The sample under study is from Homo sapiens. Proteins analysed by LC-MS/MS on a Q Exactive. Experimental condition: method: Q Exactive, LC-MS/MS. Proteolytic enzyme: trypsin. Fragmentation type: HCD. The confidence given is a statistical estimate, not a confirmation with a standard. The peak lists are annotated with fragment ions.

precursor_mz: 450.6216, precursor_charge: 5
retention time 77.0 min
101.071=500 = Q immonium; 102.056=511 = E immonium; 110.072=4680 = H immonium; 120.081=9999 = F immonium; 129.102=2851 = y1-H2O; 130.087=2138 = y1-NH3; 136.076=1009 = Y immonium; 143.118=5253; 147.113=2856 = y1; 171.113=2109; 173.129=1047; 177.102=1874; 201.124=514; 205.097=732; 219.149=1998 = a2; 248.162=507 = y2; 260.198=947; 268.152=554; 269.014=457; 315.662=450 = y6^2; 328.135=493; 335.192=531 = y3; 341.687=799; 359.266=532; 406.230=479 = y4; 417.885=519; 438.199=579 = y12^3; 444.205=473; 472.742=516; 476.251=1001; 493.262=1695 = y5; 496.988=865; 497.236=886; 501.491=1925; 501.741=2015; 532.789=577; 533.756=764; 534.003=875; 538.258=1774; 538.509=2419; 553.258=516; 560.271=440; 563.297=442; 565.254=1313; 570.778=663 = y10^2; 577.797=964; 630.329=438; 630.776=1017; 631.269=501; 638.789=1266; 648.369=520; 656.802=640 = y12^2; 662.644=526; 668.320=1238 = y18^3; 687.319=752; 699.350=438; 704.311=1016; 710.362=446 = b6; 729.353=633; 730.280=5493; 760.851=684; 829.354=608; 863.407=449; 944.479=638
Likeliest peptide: VFGYRSVQGDHEMIHSASTK
ID confidence: 0.99
PTMs: none
Molecular formula: C97H149N29O31S
Theoretical neutral mass: 2248.0695 Da
Intensity explained: 41%
Bonds covered: 10 of 19
Source protein: 7-alpha-hydroxycholest-4-en-3-one 12-alpha-hydroxylase (CYP8B1, Q9UNU6)
Position in protein: 110-129
Organism: Homo sapiens